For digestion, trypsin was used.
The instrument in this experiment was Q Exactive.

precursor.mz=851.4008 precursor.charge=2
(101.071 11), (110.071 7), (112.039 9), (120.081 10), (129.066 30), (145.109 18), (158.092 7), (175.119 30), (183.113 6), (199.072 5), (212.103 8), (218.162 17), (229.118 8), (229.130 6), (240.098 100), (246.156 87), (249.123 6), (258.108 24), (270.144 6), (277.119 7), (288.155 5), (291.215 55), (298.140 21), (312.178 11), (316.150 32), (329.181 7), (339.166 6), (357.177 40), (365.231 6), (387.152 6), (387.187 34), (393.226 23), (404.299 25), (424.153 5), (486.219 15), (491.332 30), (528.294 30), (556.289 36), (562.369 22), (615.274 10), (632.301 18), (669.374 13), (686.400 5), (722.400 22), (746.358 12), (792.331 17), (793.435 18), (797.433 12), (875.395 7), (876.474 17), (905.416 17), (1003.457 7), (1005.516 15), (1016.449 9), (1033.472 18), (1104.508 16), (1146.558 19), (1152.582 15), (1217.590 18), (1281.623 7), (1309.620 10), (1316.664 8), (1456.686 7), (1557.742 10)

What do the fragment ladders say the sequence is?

Charge 2+ and m/z 851.4008 put the neutral mass of the precursor at 1700.787 Da.

The y-ion series, read from the C-terminus, with a start of 19.018 (water plus a proton):
y1 291.215: +272.197 = K(+144.10)
y2 404.299: +113.084 = L/I
y3 491.332: +87.033 = S
y4 562.369: +71.037 = A
y5 722.400: +160.031 = C(+57.02)
y6 793.435: +71.035 = A
MH+ exceeds the last y ion by 908.36, corresponding to an unread stretch

b ions in order from the N-terminus, measured from a proton (1.007):
b2 258.108: +257.101 = a mass that would fit A + W, or C(+57.02) + P, or E + Q
b3 357.177: +99.069 = V
b4 486.219: +129.042 = E

Across the two ladders, b 486.219 to the complement of y 793.435: 423.15 = an unread stretch

Putting the steps together: [257.101 Da]VE[423.15 Da]AC(+57.02)ASLK(+144.10). This is not a full sequence. Leu and Ile weigh the same, so both are written L.

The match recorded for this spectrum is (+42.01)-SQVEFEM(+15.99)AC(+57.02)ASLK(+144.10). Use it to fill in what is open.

(+42.01)-SQ weighs 257.101, for the gap of 257.101.
FEM(+15.99) weighs 423.146, for the gap of 423.15.
Whole peptide: calculated 1700.787 Da, measured 1700.787.

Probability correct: 0.99
Peak labels: 291.215 -> y1; 404.299 -> y2; 491.332 -> y3; 562.369 -> y4; 722.400 -> y5; 793.435 -> y6; 258.108 -> b2; 357.177 -> b3; 486.219 -> b4; 876.474 -> y7-CH4SO; 1005.516 -> y8-CH4SO; 1152.582 -> y9-CH4SO; 1281.623 -> y10-CH4SO; 240.098 -> b2-H2O; 339.166 -> b3-H2O; 615.274 -> b5-H2O; 329.181 -> a3; 424.153 -> int FEM(+15.99); 101.071 -> Imm-Q; 120.081 -> Imm-F; 145.109 -> intact tag